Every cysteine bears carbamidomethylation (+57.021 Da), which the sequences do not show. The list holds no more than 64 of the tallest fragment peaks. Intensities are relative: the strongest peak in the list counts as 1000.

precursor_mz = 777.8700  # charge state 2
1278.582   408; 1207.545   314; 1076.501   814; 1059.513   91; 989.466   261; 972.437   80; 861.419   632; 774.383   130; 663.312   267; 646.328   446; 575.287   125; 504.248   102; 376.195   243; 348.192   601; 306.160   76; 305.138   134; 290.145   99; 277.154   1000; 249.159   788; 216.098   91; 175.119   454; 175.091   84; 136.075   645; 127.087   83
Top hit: LYAMSQSQAAQSNR
Conf.: near certain, 99%
Molecular formula: C63H103N21O23S; Monoisotopic mass: 1553.7256 Da; Matched intensity: 90%; Bonds covered: 11 of 13; Protein: Uncharacterized protein (SAMN04488557_3737, A0A1I7NVB0); Neutral mass: 1553.725 Da
Marked peaks: 175.119 y1 | 376.195 y3 | 504.248 y4 | 575.287 y5 | 646.328 y6 | 774.383 y7 | 861.419 y8 | 989.466 y9 | 1076.501 y10 | 1207.545 y11 | 1278.582 y12 | 277.154 b2 | 348.192 b3 | 972.437 y9-17 | 249.159 a2 | 216.098 int. SQ | 136.075 imm Y

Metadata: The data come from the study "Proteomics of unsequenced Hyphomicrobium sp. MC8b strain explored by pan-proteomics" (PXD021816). This one is from Hyphomicrobium sp. MC8b. Experimental condition: strain: MC8b; material: cells; medium: mineral minimal medium; time: exponential phase; genome: PRJEB40967. The digesting enzyme was trypsin. The mass spectrometer was Q Exactive HF.